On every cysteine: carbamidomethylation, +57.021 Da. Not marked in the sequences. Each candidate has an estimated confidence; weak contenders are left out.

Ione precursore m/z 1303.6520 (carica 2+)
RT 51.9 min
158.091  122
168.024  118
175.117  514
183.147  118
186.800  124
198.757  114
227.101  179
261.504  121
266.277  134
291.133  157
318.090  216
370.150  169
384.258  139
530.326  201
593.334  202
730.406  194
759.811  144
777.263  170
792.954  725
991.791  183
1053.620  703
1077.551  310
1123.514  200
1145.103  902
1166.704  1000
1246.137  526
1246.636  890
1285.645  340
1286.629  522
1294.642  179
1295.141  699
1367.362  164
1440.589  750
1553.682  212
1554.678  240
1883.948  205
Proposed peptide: DSDLAGFNSDRFDIPLLAEELLR
ID confidence: highly likely
Not ruled out: none in contention
Modifications: none | Formula: C115H180N30O39 | Precursor error: -5.0 ppm | Explained intensity: 69% | Cleavages seen: 8 of 22 | Taxon: Flavobacterium johnsoniae | Precursor neutral mass: 2605.289 Da | Residues whose order the peaks leave open: S2-D3, L4-D10, R11-D13, P15-L17, A18-E19, E20-L22
Assigned peaks:
158.091: y1-NH3
175.117: y1
318.090: b3
384.258: y3-NH3
530.326: y4
730.406: y6
792.954: y13++
1053.620: y9
1145.103: y20++
1166.704: y10
1246.137: y22++
1246.636: y22++ isotope
1294.642: prec-H2O++
1295.141: prec-NH3++
1440.589: b13
1553.682: b14
1554.678: b14 isotope

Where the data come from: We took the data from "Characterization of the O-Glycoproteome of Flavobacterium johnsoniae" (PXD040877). The biological source of the sample is Flavobacterium johnsoniae UW101. Sample conditions: strain: UW101; material: soluble fraction; extract: SDS-PAGE gel bands, trypsin digest. Proteins were cut into peptides with trypsin. Run on Orbitrap Fusion Lumos.